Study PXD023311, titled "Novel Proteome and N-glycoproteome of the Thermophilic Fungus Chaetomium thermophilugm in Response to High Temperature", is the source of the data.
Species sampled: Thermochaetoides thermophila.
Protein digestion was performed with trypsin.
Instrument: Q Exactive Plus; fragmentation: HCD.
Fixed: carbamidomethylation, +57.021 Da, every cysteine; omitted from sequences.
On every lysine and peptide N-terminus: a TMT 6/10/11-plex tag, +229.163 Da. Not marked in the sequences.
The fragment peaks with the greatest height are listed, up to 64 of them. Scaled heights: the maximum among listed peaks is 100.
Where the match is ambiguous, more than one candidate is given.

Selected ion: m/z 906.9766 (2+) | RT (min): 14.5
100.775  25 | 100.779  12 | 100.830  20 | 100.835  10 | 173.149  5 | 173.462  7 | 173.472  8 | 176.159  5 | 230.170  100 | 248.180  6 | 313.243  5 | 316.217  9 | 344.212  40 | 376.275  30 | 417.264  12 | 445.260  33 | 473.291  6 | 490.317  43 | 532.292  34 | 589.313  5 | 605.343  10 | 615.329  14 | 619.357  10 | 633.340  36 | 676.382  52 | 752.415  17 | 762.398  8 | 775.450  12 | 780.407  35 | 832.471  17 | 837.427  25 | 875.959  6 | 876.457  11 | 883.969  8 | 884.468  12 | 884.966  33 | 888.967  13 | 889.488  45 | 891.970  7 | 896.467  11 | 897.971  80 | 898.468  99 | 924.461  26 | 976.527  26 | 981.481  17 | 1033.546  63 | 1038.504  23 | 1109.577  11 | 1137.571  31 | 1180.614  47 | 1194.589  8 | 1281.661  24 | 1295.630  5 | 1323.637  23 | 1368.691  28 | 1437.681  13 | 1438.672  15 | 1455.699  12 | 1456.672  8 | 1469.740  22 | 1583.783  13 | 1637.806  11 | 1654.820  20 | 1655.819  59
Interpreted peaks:
m/z 230.170: intact tag
m/z 316.217: a(1)
m/z 344.212: b(1)
m/z 376.275: y(1)
m/z 417.264: a(2)
m/z 445.260: b(2)
m/z 473.291: y(2)-NH3
m/z 490.317: y(2)
m/z 532.292: b(3)
m/z 605.343: a(4)
m/z 615.329: b(4)-H2O
m/z 619.357: y(3)
m/z 633.340: b(4)
m/z 676.382: y(4)
m/z 752.415: a(5)
m/z 762.398: b(5)-H2O
m/z 775.450: y(5)
m/z 780.407: b(5)
m/z 832.471: y(6)
m/z 837.427: b(6)
m/z 889.488: y(7)
m/z 896.467: a(7)
m/z 897.971: p-H2O²⁺
m/z 898.468: p-NH3²⁺
m/z 924.461: b(7)
m/z 976.527: y(8)
m/z 981.481: b(8)
m/z 1033.546: y(9)
m/z 1038.504: b(9)
m/z 1109.577: a(10)
m/z 1137.571: b(10)
m/z 1180.614: y(10)
m/z 1194.589: b(11)
m/z 1281.661: y(11)
m/z 1323.637: b(12)
m/z 1368.691: y(12)
m/z 1437.681: b(13)
m/z 1438.672: b(13) 13C
m/z 1469.740: y(13)
Top hit: NTSTFGSGGVGENK
Posterior probability: 99%
Elemental formula: C71[13C]8H127N19[15N]2O27
Monoisotopic mass: 1811.9419 Da
Bond coverage: 13 of 13
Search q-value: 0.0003
Protein match: Putative GTP-binding protein (CTHT_0052700, G0SDR3)
Position in protein: 345-358
Stretches of unproven order: none